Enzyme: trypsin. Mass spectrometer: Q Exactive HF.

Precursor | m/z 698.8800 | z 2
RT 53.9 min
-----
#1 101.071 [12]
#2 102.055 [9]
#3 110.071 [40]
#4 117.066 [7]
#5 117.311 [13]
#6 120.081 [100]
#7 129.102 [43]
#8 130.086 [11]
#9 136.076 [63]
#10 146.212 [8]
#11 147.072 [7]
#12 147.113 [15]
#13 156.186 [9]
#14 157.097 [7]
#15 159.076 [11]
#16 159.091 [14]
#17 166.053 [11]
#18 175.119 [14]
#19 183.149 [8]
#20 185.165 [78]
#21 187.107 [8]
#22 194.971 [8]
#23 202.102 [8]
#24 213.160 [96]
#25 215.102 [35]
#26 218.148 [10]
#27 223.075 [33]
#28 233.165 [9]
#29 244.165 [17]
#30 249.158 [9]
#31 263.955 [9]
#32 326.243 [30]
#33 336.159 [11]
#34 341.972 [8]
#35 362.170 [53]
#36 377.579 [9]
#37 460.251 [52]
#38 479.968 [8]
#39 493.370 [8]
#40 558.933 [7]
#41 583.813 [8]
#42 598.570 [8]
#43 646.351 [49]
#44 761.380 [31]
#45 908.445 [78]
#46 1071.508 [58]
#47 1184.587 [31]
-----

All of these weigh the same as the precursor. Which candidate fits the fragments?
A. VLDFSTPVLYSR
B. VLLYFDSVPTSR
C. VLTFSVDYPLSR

The answer is B, VLLYFDSVPTSR. Matched b and y fragment ions: 3 for A, 9 for B and 3 for C.

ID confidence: 0.99
Peak labels:
175.119	y1
460.251	y4
646.351	y6
761.380	y7
908.445	y8
1071.508	y9
1184.587	y10
213.160	b2
326.243	b3
185.165	a2
187.107	int SV
120.081	immonium F
136.076	immonium Y